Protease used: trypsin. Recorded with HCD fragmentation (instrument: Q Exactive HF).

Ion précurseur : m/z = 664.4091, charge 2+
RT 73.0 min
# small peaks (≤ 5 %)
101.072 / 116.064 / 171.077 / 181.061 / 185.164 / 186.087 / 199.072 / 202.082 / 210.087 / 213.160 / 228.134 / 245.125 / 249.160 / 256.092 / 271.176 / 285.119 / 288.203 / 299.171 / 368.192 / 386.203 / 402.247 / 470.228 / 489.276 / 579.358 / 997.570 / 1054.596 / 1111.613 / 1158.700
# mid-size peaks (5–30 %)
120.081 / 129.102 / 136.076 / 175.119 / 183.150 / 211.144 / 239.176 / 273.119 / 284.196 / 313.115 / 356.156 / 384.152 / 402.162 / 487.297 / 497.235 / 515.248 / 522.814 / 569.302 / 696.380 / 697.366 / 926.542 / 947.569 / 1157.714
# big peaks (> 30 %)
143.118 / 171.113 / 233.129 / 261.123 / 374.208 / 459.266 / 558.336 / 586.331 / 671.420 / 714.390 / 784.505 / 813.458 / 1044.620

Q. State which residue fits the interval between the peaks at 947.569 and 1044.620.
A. A gap of 97.051 fits proline (P), residue mass 97.053.

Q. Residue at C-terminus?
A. The residue is arginine (R).

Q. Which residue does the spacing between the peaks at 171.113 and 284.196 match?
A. Gap: 113.083 | Match: leucine or isoleucine (L/I) | Residue mass: 113.084

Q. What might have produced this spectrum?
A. {"AVLPYLLVGNLR": 0.99}

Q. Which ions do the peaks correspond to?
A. 136.076 (immonium Y); 143.118 (a2+); 171.113 (b2+); 175.119 (y1+); 183.150 (int. LP-CO); 185.164 (int. VL-CO); 211.144 (int. LP); 213.160 (int. VL); 228.134 (int. NL); 233.129 (int. PY-CO); 261.123 (int. PY); 271.176 (y2-NH3+); 284.196 (b3+); 288.203 (y2+); 374.208 (int. LPY); 402.247 (y3+); 459.266 (y4+); 522.814 (y9++); 558.336 (y5+); 579.358 (y10++); 671.420 (y6+); 784.505 (y7+); 947.569 (y8+); 1044.620 (y9+); 1157.714 (y10+)

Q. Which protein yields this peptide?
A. DUF410 domain-containing protein (BJF96_g6013, A0A444S6Y6), residues 186 to 197.

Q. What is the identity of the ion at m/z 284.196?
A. Peak m/z 284.196 -> b3+: the first 3 residues (AVL), charge 1+.

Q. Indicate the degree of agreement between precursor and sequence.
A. Error +1.0 ppm vs. calculated m/z 664.4085.